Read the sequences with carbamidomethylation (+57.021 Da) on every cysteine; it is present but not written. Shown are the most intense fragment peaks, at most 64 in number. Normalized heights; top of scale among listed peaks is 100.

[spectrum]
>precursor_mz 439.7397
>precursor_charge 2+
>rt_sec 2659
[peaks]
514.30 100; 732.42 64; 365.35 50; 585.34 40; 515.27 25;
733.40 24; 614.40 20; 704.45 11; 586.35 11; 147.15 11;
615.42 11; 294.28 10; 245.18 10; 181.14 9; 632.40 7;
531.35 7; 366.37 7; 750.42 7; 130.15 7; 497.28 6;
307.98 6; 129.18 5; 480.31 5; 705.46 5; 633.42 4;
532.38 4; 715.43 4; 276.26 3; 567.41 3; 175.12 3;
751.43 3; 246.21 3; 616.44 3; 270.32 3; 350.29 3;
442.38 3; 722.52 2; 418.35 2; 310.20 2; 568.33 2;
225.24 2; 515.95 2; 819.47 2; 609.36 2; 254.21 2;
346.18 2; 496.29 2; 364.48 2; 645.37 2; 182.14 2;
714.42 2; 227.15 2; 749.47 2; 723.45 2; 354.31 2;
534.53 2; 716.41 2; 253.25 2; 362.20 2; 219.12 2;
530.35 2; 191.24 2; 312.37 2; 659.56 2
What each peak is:
ion	m/z
y1	147.15
y2	294.28
y3	365.35
y4	480.31
y6	722.52
b2	270.32
b4	514.30
b5	585.34
b6	732.42
y1-NH3	130.15
y2-H2O	276.26
b4-NH3	497.28
b5-H2O	567.41
b6-NH3	715.43
y6-H2O or a6	704.45
y3+i	366.37
b4+i	515.27
b5+i	586.35
b6-NH3+i	716.41
b6+i	733.40
Candidates:
* RIEDAFK | confident
Modified residues: none
Formula: C39H63N11O12
Error: -1.0 ppm
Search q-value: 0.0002
Protein: Trigger factor (tig, Q6MH01)
Protein's organism: Bdellovibrio bacteriovorus
Precursor neutral mass: 877.465 Da
Order not shown by the fragments: none

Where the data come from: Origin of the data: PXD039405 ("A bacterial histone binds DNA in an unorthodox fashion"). Sample conditions: organism: Bdellovibrio bacteriovorus; material: cells; extract: sucrose gradient top fraction (soluble cytosolic proteins); method: LTQ Orbitrap Velos, CID, 120 min stepped gradient. Proteolysis was carried out with trypsin. These are CID spectra. Low-resolution MS/MS; allow 0.5 m/z on fragment masses.